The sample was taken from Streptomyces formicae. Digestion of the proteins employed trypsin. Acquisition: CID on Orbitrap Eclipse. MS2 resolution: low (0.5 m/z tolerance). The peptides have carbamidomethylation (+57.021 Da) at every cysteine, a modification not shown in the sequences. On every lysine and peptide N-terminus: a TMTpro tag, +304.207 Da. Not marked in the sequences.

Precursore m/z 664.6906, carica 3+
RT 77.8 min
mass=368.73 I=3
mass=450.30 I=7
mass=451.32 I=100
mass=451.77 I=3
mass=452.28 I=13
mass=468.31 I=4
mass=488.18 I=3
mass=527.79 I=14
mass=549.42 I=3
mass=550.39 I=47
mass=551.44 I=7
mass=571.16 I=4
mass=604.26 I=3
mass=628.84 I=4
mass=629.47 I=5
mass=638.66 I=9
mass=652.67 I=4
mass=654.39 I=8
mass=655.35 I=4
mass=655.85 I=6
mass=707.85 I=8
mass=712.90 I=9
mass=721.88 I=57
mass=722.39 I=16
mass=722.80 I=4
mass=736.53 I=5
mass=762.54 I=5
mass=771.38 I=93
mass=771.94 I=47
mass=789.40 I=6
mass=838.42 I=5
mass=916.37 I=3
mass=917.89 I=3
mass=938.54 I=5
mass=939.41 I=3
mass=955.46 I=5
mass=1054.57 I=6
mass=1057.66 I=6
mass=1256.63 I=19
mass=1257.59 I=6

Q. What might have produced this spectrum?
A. YSVDGEVSDWVK - 0.99

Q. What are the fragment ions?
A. 451.32 -> y1, 550.39 -> y2, 736.53 -> y3, 368.73 -> y3++, 938.54 -> y5, 468.31 -> b1, 654.39 -> b3, 955.46 -> b6, 1054.57 -> b7, 527.79 -> b7++, 1256.63 -> b9, 628.84 -> b9++, 721.88 -> b10++, 771.38 -> b11++, 712.90 -> b10-H2O++, 762.54 -> b11-H2O++, 551.44 -> y2 isotope, 655.35 -> b3 isotope, 939.41 -> y5 isotope, 1257.59 -> b9 isotope

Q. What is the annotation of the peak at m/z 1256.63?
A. m/z 1256.63 represents b9, namely the first 9 residues (YSVDGEVSD), charge 1+.

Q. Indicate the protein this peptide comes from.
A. Putative secreted protease (KY5_3060c, A0A291Q939), residues 207 to 218.

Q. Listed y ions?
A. y1, y2, y3 and y5.